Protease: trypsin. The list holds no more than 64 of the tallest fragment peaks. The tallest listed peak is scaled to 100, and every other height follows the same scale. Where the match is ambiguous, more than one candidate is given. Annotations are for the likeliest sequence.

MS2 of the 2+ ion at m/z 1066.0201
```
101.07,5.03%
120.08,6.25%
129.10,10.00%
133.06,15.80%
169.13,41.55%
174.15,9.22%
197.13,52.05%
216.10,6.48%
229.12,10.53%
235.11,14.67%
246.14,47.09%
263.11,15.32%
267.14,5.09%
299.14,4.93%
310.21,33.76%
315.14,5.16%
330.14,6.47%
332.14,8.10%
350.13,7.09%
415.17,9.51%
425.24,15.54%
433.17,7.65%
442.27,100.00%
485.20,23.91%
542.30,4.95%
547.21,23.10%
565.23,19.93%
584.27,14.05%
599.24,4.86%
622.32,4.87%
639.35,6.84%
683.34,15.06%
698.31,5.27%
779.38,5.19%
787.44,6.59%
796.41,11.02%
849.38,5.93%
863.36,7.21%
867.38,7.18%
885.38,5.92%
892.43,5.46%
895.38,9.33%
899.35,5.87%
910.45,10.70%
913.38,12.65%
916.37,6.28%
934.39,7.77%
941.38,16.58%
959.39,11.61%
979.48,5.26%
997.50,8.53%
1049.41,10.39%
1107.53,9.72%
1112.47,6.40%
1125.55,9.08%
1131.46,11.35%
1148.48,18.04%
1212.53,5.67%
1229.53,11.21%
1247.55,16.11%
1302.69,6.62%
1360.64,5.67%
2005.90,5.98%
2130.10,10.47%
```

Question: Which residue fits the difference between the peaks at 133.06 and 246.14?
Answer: Measured gap 113.08 versus residue mass 113.08: a match to leucine or isoleucine (L/I).

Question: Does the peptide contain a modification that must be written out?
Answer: Modifications to report: none.

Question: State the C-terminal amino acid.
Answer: It is asparagine (N).

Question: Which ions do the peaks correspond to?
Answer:
mz,ion
133.06,y1 +N
246.14,y2 +L
442.27,y4 +PV
263.11,b2 +DF
350.13,b3 +S
565.23,b5 +TN
863.36,b8 +PNS
934.39,b9 +A
1049.41,b10 +D
1148.48,b11 +V
1247.55,b12 +V
1360.64,b13 +L
229.12,y2-17
425.24,y4-17
639.35,y6-18
433.17,b4-18
547.21,b5-18
916.37,b9-18
1131.46,b11-17
1229.53,b12-18
235.11,a2
169.13,internal PV-28
197.13,internal PV
216.10,internal TN
299.14,internal PNS
310.21,internal PVL
330.14,internal NSQ
485.20,internal PNSAD
584.27,internal PNSADV
101.07,Q immonium
120.08,F immonium

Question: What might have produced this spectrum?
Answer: {"DFSTNPNSADVVLNSQPVLN": 0.99}

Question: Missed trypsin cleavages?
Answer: Missed sites: 0.

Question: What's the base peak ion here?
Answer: The signal at m/z 442.27 is annotated y4: the last 4 residues (PVLN), charge 1+.

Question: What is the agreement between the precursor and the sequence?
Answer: Taking 1066.0187 as the calculated m/z, the error equals +1.3 ppm.